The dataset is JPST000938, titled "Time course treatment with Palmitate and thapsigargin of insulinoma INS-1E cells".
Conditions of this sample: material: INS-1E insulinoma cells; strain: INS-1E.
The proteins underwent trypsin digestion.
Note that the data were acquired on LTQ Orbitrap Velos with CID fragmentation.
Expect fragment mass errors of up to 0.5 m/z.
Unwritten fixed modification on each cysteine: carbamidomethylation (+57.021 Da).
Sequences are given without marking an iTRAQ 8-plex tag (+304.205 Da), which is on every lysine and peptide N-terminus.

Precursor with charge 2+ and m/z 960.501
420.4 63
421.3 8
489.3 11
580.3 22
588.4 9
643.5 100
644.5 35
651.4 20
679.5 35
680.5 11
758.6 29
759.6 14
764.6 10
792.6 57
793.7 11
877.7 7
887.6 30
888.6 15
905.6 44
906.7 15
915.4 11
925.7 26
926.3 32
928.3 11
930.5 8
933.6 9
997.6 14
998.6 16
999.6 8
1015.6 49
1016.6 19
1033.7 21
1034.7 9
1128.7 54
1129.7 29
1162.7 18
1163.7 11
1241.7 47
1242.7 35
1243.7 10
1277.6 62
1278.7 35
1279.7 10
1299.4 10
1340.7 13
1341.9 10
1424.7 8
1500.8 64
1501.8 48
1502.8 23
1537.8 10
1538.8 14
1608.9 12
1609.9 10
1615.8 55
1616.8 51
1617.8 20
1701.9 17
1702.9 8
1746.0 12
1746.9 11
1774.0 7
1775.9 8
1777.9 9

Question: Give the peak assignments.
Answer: 643.5: y5; 758.6: y6; 1015.6: y8; 1128.7: y9; 1241.7: y10; 1340.7: y11; 1500.8: y12; 420.4: b1; 580.3: b2; 679.5: b3; 792.6: b4; 905.6: b5; 1033.7: b6; 1162.7: b7; 1424.7: b9; 1537.8: b10; 1608.9: b11; 1746.0: b12; 997.6: y8-H2O; 998.6: y8-NH3; 651.4: a3; 764.6: a4; 877.7: a5; 887.6: y7 or b5-H2O; 421.3: b1 13C; 644.5: y5 13C; 680.5: b3 13C; 759.6: y6 13C; 793.7: b4 13C; 906.7: b5 13C; 999.6: y8-NH3 13C; 1016.6: y8 13C; 1034.7: b6 13C; 1129.7: y9 13C; 1163.7: b7 13C; 1242.7: y10 13C; 1341.9: y11 13C; 1501.8: y12 13C; 1609.9: b11 13C; 1746.9: b12 13C

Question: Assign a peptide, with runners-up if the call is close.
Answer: DCVLLQEDFLAHR
Confidence in the match: 0.99

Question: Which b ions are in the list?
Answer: b1, b2, b3, b4, b5, b6, b7, b9, b10, b11 and b12.

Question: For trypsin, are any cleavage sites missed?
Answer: No site was missed.

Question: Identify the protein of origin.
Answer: RIKEN cDNA 2510039O18 gene like (2510039O18Rikl, A0A8I5ZM35, Rattus norvegicus), residues 184 to 196.

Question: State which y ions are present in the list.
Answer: y5, y6, y8, y9, y10, y11 and y12.